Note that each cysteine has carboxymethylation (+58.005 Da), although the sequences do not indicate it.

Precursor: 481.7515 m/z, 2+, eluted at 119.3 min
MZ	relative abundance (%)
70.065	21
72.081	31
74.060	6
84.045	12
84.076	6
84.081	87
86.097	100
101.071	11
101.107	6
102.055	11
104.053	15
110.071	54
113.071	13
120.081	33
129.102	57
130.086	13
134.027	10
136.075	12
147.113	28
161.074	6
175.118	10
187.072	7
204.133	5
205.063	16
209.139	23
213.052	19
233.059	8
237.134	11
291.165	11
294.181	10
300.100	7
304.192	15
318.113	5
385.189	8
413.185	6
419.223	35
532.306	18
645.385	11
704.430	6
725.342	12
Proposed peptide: EGMLLGASGK
Confidence in the match: near certain
PTMs: none; Calculated mass: 961.4903 Da; Explained intensity: 56%; Cleavages seen: 7 of 9; Observed mass: 961.488 Da
Matched peaks: 84.045: immonium E-H2O, 84.081: immonium K-NH3, 86.097: immonium L/I, 101.107: immonium K, 102.055: a1, 104.053: immonium M, 129.102: y1-H2O, 130.086: y1-NH3, 147.113: y1, 187.072: b2, 204.133: y2, 291.165: y3, 300.100: b3-H2O, 318.113: b3, 413.185: b4-H2O, 419.223: y5, 532.306: y6, 645.385: y7

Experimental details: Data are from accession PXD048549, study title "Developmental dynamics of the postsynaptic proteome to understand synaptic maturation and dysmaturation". Species in the dataset: Callithrix jacchus and Mus musculus. Experimental condition: health: normal; time: adult; extract: postsynaptic density fraction. Peptides were produced with trypsin as the protease. Measured on Q Exactive HF-X (HCD).